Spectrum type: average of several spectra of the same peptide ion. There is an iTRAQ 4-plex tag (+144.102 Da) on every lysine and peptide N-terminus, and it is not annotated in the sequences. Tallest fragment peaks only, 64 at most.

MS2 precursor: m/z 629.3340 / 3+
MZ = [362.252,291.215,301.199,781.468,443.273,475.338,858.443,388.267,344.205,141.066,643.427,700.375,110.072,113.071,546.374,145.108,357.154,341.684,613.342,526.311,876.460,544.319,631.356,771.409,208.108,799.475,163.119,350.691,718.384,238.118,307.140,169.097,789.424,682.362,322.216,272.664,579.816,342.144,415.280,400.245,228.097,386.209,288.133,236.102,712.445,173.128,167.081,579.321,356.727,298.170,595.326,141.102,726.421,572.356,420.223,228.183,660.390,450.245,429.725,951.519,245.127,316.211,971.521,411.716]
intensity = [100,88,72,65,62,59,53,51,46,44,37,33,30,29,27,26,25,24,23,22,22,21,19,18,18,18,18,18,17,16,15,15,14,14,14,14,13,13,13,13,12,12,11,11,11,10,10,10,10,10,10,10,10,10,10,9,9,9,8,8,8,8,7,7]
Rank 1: AGAVTSSASLSS[Phospho]PALAK (probable, 95%)
Molecular formula: C72[13C]6H137N20[15N]2O29P
Intensity explained: 55%
Cleavages seen: 12 of 16
Protein: Treacle protein (Tcof1, O08784)
Protein's organism: Mus musculus
Fragment matches: {"internal-PA-CO": 141.102, "cleaved tag": 145.108, "internal-PA": 169.097, "y1+": 291.215, "a3+": 316.211, "y5++": 322.216, "b3+": 344.205, "y6-H3PO4++": 356.727, "y2+": 362.252, "y7-H3PO4++": 400.245, "a4+": 415.280, "b4+": 443.273, "y3+": 475.338, "b5-H2O+": 526.311, "b5+": 544.319, "y4+": 546.374, "b6-H2O+": 613.342, "b6+": 631.356, "y5+": 643.427, "b7-H2O+": 700.375, "y6-H3PO4+": 712.445, "b7+": 718.384, "b8-H2O+": 771.409, "b8+": 789.424, "y7-H3PO4+": 799.475, "b9-H2O+": 858.443, "b9+": 876.460, "b10-H2O+": 971.521}

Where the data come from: Organism: Mus musculus. Fragmentation mode: HCD.